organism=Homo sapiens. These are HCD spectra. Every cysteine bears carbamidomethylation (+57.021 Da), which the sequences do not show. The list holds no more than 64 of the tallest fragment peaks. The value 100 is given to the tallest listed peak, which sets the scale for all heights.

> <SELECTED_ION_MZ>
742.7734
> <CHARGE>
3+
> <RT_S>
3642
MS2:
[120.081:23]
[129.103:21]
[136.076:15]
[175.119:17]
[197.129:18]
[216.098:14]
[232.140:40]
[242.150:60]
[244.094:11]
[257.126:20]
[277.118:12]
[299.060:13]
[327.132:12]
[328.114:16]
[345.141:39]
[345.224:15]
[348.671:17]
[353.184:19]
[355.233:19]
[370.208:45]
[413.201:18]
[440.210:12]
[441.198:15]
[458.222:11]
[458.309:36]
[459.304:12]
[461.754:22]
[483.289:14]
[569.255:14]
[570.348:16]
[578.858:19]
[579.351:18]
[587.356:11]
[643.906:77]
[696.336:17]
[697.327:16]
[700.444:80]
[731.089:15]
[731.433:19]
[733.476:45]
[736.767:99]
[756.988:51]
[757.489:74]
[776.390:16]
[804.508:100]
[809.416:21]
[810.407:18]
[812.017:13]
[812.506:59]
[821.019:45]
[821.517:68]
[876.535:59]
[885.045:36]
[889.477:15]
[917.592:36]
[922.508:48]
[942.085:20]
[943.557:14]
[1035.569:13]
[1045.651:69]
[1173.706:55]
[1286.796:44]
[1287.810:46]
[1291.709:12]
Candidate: QSELQQLILQQIAFKNLVL (secure)
PTMs: none; Molecular formula: C102H172N26O29; Precursor mass error: +9.0 ppm; Explained intensity: 75%; Bond coverage: 13 of 18; Precursor neutral mass: 2225.298 Da
Assigned peaks: {"y4": 458.31, "y6": 733.48, "y7": 804.51, "y8": 917.59, "y8^2": 459.30, "y9": 1045.65, "y10": 1173.71, "y10^2": 587.36, "y11": 1286.80, "y11^2": 643.91, "y12^2": 700.44, "y13^2": 756.99, "y14^2": 821.02, "y15^2": 885.05, "b2": 216.10, "b3": 345.14, "b4": 458.22, "y14-NH3^2": 812.51, "y15-NH3^2": 876.54, "b3-H2O": 327.13, "b3-NH3": 328.11, "b4-H2O": 440.21, "b4-NH3": 441.20, "b5-NH3": 569.26, "b6-H2O": 696.34, "b6-NH3": 697.33, "b7-H2O": 809.42, "b7-NH3": 810.41, "b8-H2O": 922.51, "b11-H2O": 1291.71, "prec-H2O^3": 736.77, "LQ internal": 242.15, "QQ internal": 257.13, "F immonium": 120.08, "y13^2 isotope": 757.49, "y14^2 isotope": 821.52, "y11 isotope": 1287.81}